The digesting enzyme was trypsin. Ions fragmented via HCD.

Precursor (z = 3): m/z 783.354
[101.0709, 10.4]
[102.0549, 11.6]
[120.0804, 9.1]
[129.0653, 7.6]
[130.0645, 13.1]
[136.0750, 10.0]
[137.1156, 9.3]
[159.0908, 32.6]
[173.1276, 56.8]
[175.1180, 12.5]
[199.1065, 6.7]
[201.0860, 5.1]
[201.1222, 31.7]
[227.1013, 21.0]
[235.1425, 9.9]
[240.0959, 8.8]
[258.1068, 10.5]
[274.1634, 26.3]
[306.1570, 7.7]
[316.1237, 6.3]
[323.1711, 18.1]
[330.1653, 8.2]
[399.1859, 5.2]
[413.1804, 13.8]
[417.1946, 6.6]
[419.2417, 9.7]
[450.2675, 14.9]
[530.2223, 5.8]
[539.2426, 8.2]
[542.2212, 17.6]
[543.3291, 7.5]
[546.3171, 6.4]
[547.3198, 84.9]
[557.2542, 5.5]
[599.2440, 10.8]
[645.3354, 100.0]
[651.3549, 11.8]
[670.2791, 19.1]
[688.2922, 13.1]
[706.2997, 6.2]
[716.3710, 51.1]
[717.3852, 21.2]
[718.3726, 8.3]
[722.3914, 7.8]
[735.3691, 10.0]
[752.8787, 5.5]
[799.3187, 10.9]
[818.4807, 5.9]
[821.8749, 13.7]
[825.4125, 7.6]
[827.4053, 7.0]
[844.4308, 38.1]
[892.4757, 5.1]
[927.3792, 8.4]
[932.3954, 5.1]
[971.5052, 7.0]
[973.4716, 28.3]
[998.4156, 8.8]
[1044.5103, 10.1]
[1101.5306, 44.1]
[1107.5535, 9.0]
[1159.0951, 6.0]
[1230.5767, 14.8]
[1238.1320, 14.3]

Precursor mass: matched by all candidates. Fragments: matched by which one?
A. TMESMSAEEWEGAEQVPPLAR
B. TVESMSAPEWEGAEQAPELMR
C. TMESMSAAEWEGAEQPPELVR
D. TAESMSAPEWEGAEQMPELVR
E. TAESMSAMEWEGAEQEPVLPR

Pick B, TVESMSAPEWEGAEQAPELMR.

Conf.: high, 99%
Fragment annotation: 101.07 Q immonium | 102.05 E immonium | 129.07 internal GA | 159.09 W immonium | 173.13 a2 | 175.12 y1 | 199.11 internal PE-CO | 201.09 internal AE | 201.12 b2 | 227.10 internal PE | 240.10 internal EQ-H2O | 258.11 internal EQ | 306.16 y2 | 323.17 y5^2 | 330.17 b3 | 399.19 b4-H2O | 413.18 internal PEW | 417.19 b4 | 419.24 y3 | 530.22 b5-H2O | 542.22 internal PEWE | 599.24 internal PEWEG | 645.34 y5 | 670.28 internal PEWEGA | 688.29 b7-H2O | 706.30 b7 | 716.37 y6 | 821.87 y14^2 | 827.41 y7-NH3 | 844.43 y7 | 932.40 b9 | 973.47 y8 | 1044.51 y9 | 1101.53 y10 | 1230.58 y11